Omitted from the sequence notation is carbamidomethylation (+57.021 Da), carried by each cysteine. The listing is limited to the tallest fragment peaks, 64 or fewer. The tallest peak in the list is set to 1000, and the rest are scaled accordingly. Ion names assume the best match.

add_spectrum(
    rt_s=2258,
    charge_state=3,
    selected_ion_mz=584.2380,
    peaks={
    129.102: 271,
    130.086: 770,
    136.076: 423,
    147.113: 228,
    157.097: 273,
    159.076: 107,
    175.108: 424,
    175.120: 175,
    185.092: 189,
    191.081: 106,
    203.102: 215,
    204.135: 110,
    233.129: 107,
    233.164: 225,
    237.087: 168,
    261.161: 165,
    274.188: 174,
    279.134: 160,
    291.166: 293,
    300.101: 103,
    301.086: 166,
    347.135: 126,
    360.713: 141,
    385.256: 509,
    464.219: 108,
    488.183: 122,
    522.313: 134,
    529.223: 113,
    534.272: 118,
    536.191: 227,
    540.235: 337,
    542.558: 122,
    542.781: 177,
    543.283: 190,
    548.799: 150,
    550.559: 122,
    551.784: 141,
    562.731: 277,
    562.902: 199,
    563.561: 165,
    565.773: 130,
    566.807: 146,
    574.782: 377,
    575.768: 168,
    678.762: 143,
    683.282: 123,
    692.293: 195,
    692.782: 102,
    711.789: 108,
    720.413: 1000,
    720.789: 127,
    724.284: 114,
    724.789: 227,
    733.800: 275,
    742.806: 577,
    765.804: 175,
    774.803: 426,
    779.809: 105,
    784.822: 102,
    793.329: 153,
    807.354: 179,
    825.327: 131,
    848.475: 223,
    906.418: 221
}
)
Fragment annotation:
130.09: y1-17
742.81: y13-64^2
774.80: y13^2
175.11: a2
291.17: y3
129.10: y1-18
147.11: y1
203.10: b2
562.90: p-64^3
185.09: b2-18
765.80: y13-18^2
793.33: y14-64^2
825.33: y14^2
550.56: y14^3
724.28: y12^2
204.14: y2
Candidate sequences:
  TTTNEELEDM(ox)LESGK with a calcium ion in place of two protons (+37.947 Da); the site is not settled (tentative, 40%)
  another sequence or form (tentative, 60%)
Precursor neutral mass: 1749.692 Da

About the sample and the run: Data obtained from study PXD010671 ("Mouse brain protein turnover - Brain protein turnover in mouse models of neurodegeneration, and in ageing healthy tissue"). The sample was obtained from Mus musculus. The sample: medium: heavy lysine (13C6-lysine) diet. The digesting enzyme was trypsin. The instrument in this experiment was Q Exactive; ions were fragmented by HCD.